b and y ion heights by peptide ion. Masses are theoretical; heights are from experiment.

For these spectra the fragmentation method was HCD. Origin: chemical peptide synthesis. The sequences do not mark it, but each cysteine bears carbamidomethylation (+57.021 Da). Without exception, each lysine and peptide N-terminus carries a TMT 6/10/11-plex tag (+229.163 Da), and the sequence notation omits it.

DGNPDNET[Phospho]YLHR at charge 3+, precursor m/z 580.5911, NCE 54
(156.593 3) = y2^2
(175.119 67) = y1
(312.178 25) = y2
(345.197 48) = b1
(402.219 53) = b2
(425.262 16) = y3
(516.262 100) = b3
(588.325 12) = y4
(613.314 4) = b4
(728.341 9) = b5
(842.384 2) = b6

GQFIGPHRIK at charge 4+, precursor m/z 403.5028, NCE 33
(287.192 6) = b1
(293.862 4) = y5^3
(312.870 3) = y6^3
(323.234 3) = y3^2
(376.276 11) = y1
(391.764 9) = y4^2
(415.250 51) = b2
(440.290 22) = y5^2
(468.801 100) = y6^2
(489.360 7) = y2
(525.343 17) = y7^2
(562.319 42) = b3
(598.877 2) = y8^2

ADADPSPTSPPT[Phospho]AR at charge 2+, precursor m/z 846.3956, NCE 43
(175.119 37) = y1
(246.156 19) = y2
(301.207 16) = b1
(416.234 45) = b2
(487.271 15) = b3
(602.298 100) = b4
(699.351 4) = b5
(786.383 17) = b6
(984.484 3) = b8
(1071.516 3) = b9

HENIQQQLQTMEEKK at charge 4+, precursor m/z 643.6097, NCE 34
(184.118 2) = b1^2
(248.639 8) = b2^2
(305.661 79) = b3^2
(362.203 30) = b4^2
(367.229 25) = b1
(367.270 15) = y2^2
(376.276 31) = y1
(426.232 35) = b5^2
(431.792 18) = y3^2
(490.262 29) = b6^2
(496.272 18) = b2
(496.313 14) = y4^2
(554.291 17) = b7^2
(561.833 39) = y5^2
(610.315 100) = b3
(610.833 3) = b8^2
(612.357 86) = y6^2
(676.386 77) = y7^2
(723.399 69) = b4
(732.928 57) = y8^2
(796.958 20) = y9^2
(851.457 55) = b5
(860.987 13) = y10^2
(925.016 2) = y11^2
(979.516 19) = b6
(991.619 9) = y4
(1107.574 8) = b7
(1122.659 7) = y5
(1220.658 3) = b8
(1223.707 8) = y6
(1351.766 3) = y7

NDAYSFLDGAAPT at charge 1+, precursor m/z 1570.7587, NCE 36
(217.118 5) = y2
(344.213 18) = b1
(459.240 100) = b2
(530.277 52) = b3
(693.341 46) = b4
(780.373 50) = b5
(927.441 29) = b6
(1040.525 13) = b7
(1155.552 29) = b8
(1212.573 20) = b9
(1283.611 10) = b10
(1354.648 3) = b11

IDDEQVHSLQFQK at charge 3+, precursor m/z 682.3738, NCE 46
(343.254 17) = b1
(376.276 35) = y1
(458.281 27) = b2
(504.334 21) = y2
(533.772 6) = b7^2
(573.308 96) = b3
(577.288 4) = b8^2
(651.403 21) = y3
(702.351 68) = b4
(779.461 7) = y4
(830.409 100) = b5
(892.545 6) = y5
(929.478 31) = b6
(979.577 6) = y6

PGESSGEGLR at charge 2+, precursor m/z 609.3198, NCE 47
(175.119 100) = y1
(288.203 7) = y2
(345.224 50) = y3
(384.244 10) = b2
(474.267 5) = y4
(513.287 19) = b3
(531.289 9) = y5
(618.321 6) = y6
(687.351 12) = b5
(705.353 16) = y7
(744.373 17) = b6
(873.415 13) = b7
(891.417 6) = y9
(930.437 12) = b8

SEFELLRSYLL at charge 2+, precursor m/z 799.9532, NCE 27
(245.186 8) = y2
(317.202 10) = b1
(446.245 27) = b2
(552.816 36) = b7^2
(593.313 5) = b3
(651.382 6) = y5
(677.864 29) = b9^2
(722.356 22) = b4
(734.406 100) = b10^2
(764.466 7) = y6
(835.440 13) = b5
(877.551 16) = y7
(948.524 7) = b6
(1006.593 3) = y8
(1282.704 5) = y10

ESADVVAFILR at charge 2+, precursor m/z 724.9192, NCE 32
(175.119 55) = y1
(288.203 5) = y2
(359.213 35) = b1
(401.287 5) = y3
(446.245 12) = b2
(517.282 13) = b3
(548.355 5) = y4
(619.393 12) = y5
(632.309 95) = b4
(718.461 15) = y6
(731.377 44) = b5
(817.529 100) = y7
(830.446 36) = b6
(901.483 74) = b7
(932.556 20) = y8
(1003.594 18) = y9
(1048.551 61) = b8
(1090.625 57) = y10
(1161.635 39) = b9
(1274.719 27) = b10

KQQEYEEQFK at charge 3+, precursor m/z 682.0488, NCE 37
(294.218 13) = b1^2
(358.247 21) = b2^2
(376.276 72) = y1
(422.276 43) = b3^2
(486.798 100) = b4^2
(523.344 67) = y2
(568.329 45) = b5^2
(587.428 22) = b1
(632.851 61) = b6^2
(651.403 38) = y3
(697.372 50) = b7^2
(715.487 10) = b2
(761.401 31) = b8^2
(780.445 37) = y4
(834.935 5) = b9^2
(843.545 9) = b3
(909.488 26) = y5
(972.588 16) = b4
(1072.551 22) = y6
(1135.651 7) = b5
(1201.594 10) = y7
(1264.694 9) = b6
(1329.652 5) = y8

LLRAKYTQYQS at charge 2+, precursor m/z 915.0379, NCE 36
(234.108 9) = y2
(343.254 20) = b1
(397.172 4) = y3
(456.338 9) = b2
(520.871 11) = b5^2
(602.403 12) = b6^2
(612.439 11) = b3
(652.926 26) = b7^2
(683.477 3) = b4
(716.956 100) = b8^2
(743.914 3) = y10^2
(798.487 65) = b9^2
(862.517 75) = b10^2
(1146.599 4) = y7
(1203.798 3) = b6
(1217.636 5) = y8
(1304.845 4) = b7
(1432.904 7) = b8
(1486.822 4) = y10

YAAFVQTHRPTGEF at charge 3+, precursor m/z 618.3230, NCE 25
(166.086 37) = y1
(295.129 2) = y2
(393.234 4) = b1
(422.209 20) = y7^2
(464.271 3) = b2
(472.733 20) = y8^2
(535.308 40) = b3
(536.762 13) = y9^2
(550.251 33) = y5
(574.309 9) = b8^2
(586.296 10) = y10^2
(652.359 56) = b9^2
(659.831 2) = y11^2
(682.376 100) = b4
(706.352 26) = y6
(751.409 5) = b11^2
(779.920 10) = b12^2
(781.445 42) = b5
(843.411 35) = y7
(844.441 52) = b13^2
(909.503 12) = b6
(944.458 41) = y8
(1010.551 7) = b7
(1072.517 19) = y9

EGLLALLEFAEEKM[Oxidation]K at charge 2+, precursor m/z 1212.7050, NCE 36
(359.213 24) = b1
(376.276 23) = y1
(416.234 26) = b2
(523.311 4) = y2
(529.318 72) = b3
(642.402 81) = b4
(678.883 3) = y7^2
(713.440 100) = b5
(826.524 80) = b6
(880.569 10) = y3
(939.608 45) = b7
(951.553 13) = b13^2
(1009.612 8) = y4
(1033.602 4) = y14^2
(1068.650 53) = b8
(1138.654 9) = y5
(1209.691 9) = y6
(1215.719 23) = b9
(1286.756 16) = b10
(1356.760 14) = y7
(1415.798 12) = b11
(1485.802 12) = y8
(1544.841 10) = b12
(1598.886 9) = y9
(1711.970 3) = y10

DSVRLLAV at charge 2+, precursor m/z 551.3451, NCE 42
(118.086 16) = y1
(189.123 35) = y2
(344.203 100) = b4^2
(345.197 38) = b1
(400.745 24) = b5^2
(432.229 55) = b2
(457.287 33) = b6^2
(492.806 16) = b7^2
(531.298 51) = b3
(571.393 7) = y5
(687.399 4) = b4
(757.493 82) = y7
(800.483 4) = b5